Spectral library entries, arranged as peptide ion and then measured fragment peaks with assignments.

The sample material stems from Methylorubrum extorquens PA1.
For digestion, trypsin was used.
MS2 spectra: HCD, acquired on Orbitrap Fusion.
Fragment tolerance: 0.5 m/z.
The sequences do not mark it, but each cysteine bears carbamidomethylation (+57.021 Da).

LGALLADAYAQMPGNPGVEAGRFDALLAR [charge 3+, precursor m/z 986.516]
171.08  44 b2
242.11  232 b3
310.16  64
313.18  78
327.16  139 a4
355.20  185 b4
381.26  49
398.29  54
423.22  59
426.29  117
440.29  87 a5
468.32  50 b5
494.32  48
541.37  49
543.44  109 y5
612.52  47
654.34  50 b7
736.66  209 y14²⁺
822.14  46 y16²⁺
870.76  999 y17²⁺ or b18²⁺
871.59  230
935.97  233 y18²⁺
936.64  323
980.99  44
991.77  180
992.55  51
1000.30  378 y19²⁺
1001.16  109
1035.85  711 y20²⁺
1036.60  146
1117.37  516 y21²⁺
1118.15  174
1152.89  348 y22²⁺
1153.66  94
1210.40  427 y23²⁺
1211.19  153
1245.91  394 y24²⁺
1246.70  176
1302.48  145 y25²⁺
1303.22  51
Confidence in the match: near certain

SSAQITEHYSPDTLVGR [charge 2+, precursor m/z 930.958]
129.18  359
216.08  380
374.12  277 b4
376.19  519
418.19  249
482.33  258
545.38  597 y5
559.72  209
568.21  211
646.36  286
670.42  416
687.96  319 y12²⁺
696.59  286
702.16  206
706.03  213
744.32  264 y13²⁺
751.41  864
752.49  673
757.39  410 y7
758.22  220 y7 iso1
826.59  242
844.51  999 y8
845.52  212 y8 iso1
849.32  264
854.51  441 b8
861.49  391
862.53  247
881.25  205
913.29  209
922.08  610 p-H2O²⁺
960.43  283
1007.54  402 y9
1017.56  245 b9
1029.53  253
1030.66  225
1075.54  250
1144.66  377 y10
1145.64  273 y10 iso1
1273.72  264 y11
1374.75  449 y12
Confidence in the match: near certain